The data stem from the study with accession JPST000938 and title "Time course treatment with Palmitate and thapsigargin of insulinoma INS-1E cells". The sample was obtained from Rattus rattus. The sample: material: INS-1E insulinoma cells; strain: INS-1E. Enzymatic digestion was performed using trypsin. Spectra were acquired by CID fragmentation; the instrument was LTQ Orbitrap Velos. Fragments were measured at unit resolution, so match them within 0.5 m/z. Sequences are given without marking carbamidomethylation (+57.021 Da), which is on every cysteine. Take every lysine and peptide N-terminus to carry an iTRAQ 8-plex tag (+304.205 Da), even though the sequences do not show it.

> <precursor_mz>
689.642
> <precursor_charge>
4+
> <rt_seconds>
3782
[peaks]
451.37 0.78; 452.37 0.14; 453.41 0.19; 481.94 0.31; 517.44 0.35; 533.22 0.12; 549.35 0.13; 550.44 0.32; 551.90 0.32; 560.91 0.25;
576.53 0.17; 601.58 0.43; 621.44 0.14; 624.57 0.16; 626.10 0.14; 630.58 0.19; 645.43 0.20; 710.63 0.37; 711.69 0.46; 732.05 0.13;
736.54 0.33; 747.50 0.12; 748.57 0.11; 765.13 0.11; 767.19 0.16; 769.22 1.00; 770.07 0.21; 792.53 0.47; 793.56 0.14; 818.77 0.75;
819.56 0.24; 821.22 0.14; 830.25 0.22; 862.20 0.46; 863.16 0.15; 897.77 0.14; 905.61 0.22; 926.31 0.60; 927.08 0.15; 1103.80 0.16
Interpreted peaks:
451.37: y1+
550.44: y2+
621.44: y3+
736.54: y4+
549.35: y7++
711.69: y11++
769.22: y12++
818.77: y13++
862.20: y14++
897.77: y15++
926.31: y16++
645.43: b3+
792.53: b4+
905.61: b5+
830.25: b14++
821.22: b14-H2O++
1103.80: b19++ or y19-H2O++
452.37: y1+ iso1
793.56: b4+ iso1
Interpretation: LNLFIGASVDPAGVTM[Oxidation]IDAVK (99%)
Chemical formula: C110[13C]14H207N29[15N]2O36S
Share of listed intensity explained: 61%
Bonds covered: 13 of 20
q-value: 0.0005
Stretches of unproven order: L1-L3, P11-V14, T15-I17